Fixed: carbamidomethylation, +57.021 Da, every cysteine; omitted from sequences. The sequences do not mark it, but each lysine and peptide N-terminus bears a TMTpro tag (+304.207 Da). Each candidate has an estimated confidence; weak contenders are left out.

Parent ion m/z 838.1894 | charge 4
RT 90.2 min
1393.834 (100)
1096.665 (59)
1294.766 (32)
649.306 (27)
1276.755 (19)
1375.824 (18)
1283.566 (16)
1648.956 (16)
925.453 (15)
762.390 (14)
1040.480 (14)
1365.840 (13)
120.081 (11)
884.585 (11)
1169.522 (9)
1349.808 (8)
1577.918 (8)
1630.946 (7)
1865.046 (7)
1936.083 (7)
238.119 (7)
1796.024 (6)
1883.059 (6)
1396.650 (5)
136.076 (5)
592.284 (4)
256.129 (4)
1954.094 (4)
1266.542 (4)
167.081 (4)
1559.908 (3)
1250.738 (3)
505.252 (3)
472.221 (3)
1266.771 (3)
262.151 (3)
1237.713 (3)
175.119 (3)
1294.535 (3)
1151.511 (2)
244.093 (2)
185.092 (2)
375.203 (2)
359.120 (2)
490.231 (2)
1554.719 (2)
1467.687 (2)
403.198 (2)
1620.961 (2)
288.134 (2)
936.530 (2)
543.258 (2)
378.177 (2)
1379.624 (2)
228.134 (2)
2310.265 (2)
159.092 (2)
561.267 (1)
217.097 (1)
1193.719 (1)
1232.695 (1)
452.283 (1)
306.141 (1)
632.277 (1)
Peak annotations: 175.119 is y1 +R, 262.151 is y2 +S, 505.252 is y4 +GW, 592.284 is y5 +S, 649.306 is y6 +G, 762.390 is y7 +I, 925.453 is y8 +Y, 1040.480 is y9 +D, 1169.522 is y10 +E, 1283.566 is y11 +N, 1396.650 is y12 +L, 1467.687 is y13 +A, 1554.719 is y14 +S, 452.283 is b1 +F, 884.585 is b2 +K, 1096.665 is b4 +PD, 1193.719 is b5 +P, 1294.766 is b6 +T, 1393.834 is b7 +V, 1577.918 is b9 +PS, 1648.956 is b10 +A, 1796.024 is b11 +F, 1883.059 is b12 +S, 1954.094 is b13 +A, 2310.265 is b16 +LNE, 288.134 is y5-NH3++, 632.277 is y6-NH3, 1151.511 is y10-H2O, 1266.542 is y11-NH3, 1379.624 is y12-NH3, 1276.755 is b6-H2O, 1375.824 is b7-H2O, 1559.908 is b9-H2O, 1630.946 is b10-H2O, 1865.046 is b12-H2O, 1936.083 is b13-H2O, 1266.771 is a6, 1365.840 is a7, 1620.961 is a10, 167.081 is int PS-H2O, 185.092 is int PS, 228.134 is int LN, 238.119 is int PSA-H2O, 244.093 is int NE, 256.129 is int PSA, 359.120 is int NED, 403.198 is int PSAF, 490.231 is int PSAFS, 561.267 is int PSAFSA, 120.081 is imm(F), 136.076 is imm(Y), 159.092 is imm(W)
Likeliest peptide: FKPDPTVPSAFSALNEDYIGSGWSR
Conf.: very high, 99%
Modifications: only the fixed ones
Elemental formula: C141[13C]14H231N33[15N]4O45
From protein: Exo/endonuclease G (Exog, A0ABK0LY75)
Protein positions: 189-213
Residues whose order the peaks leave open: P3-D4, P8-S9, G22-W23

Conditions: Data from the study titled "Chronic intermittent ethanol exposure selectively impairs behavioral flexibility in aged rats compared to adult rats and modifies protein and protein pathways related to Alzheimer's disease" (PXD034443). Sample from Rattus norvegicus. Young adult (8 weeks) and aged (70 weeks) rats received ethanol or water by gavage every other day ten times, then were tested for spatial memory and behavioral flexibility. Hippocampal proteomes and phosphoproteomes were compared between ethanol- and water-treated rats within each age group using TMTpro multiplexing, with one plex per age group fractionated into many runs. Experimental condition: material: hippocampus; time: young adult (8 weeks old at start); tmt mix: ethanol gavage and water gavage rats; fraction: 11. Cleaved with trypsin. The peptides were measured on Q Exactive HF.